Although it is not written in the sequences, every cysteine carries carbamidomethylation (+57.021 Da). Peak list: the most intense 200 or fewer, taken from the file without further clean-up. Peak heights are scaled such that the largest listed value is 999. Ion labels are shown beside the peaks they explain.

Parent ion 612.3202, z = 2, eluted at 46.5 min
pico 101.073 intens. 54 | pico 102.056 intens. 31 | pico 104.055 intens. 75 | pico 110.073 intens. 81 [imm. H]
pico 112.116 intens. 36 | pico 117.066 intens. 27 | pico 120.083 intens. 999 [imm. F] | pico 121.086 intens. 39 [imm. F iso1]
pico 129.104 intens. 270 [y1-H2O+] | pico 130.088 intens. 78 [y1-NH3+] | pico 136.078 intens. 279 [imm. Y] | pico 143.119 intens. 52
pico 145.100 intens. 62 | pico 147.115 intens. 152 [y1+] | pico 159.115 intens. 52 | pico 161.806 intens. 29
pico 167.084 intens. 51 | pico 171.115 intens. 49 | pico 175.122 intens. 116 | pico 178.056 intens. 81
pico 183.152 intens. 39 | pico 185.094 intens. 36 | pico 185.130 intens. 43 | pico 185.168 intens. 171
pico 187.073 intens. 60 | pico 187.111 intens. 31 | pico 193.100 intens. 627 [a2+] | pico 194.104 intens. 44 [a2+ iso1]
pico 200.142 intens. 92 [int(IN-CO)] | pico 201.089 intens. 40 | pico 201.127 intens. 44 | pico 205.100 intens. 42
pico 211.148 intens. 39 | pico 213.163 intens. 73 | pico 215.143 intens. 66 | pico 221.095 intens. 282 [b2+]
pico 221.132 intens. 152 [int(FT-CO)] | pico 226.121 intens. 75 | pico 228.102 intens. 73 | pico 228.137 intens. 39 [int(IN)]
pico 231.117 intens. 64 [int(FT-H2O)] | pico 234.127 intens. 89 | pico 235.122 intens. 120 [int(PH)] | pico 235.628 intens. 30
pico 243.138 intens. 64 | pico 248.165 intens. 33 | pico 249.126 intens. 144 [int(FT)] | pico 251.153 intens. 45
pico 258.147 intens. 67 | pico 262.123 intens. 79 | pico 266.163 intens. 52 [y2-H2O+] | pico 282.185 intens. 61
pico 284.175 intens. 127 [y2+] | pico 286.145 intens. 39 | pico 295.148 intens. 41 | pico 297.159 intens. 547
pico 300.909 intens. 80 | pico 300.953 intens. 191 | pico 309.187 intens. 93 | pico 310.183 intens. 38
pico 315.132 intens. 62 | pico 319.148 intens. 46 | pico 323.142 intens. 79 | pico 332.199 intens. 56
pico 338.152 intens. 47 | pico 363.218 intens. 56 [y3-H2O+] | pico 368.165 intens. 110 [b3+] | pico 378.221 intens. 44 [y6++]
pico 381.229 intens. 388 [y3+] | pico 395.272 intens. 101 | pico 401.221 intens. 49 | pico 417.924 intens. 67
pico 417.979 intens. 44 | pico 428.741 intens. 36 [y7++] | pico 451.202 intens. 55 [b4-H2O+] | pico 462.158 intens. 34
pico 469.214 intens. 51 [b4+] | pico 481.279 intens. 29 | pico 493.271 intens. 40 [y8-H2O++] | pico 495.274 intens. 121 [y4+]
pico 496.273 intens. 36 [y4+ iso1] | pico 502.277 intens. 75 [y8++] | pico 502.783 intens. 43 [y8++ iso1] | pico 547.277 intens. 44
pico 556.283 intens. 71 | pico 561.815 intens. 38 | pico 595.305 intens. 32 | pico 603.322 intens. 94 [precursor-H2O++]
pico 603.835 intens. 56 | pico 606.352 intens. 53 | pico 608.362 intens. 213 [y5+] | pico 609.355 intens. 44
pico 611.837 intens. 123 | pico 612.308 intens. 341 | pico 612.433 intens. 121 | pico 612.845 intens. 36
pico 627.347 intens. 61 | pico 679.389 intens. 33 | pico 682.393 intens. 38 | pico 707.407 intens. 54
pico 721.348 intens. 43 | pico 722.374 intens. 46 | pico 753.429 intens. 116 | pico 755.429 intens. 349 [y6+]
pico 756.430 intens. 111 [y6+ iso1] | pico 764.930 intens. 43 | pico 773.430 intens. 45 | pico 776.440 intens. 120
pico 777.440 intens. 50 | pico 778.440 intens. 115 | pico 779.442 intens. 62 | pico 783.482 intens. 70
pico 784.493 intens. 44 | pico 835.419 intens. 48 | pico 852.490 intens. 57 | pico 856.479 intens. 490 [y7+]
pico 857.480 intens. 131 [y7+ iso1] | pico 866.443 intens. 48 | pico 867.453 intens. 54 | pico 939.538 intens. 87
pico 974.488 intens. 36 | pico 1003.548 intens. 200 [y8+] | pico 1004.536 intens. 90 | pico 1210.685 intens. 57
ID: GYFTFINPHK, 99%
Molecular formula: C60H82N14O14
Theoretical neutral mass: 1222.6135 Da
Mass error: +10.1 ppm
Bond coverage: 8 of 9
Precursor neutral mass: 1222.626 Da
Order taken from the database: G1-Y2

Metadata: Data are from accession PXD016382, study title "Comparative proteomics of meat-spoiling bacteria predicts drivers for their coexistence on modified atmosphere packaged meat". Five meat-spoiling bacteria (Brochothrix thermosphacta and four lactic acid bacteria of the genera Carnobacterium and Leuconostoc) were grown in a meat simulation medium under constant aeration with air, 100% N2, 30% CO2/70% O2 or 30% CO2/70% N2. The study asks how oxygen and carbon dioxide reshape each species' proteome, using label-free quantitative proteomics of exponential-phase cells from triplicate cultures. Sample conditions: material: bacterial cells; medium: meat simulation medium; time: exponential growth phase. Peptides were produced with trypsin as the protease. The instrument in this experiment was Q Exactive HF-X; ions were fragmented by HCD.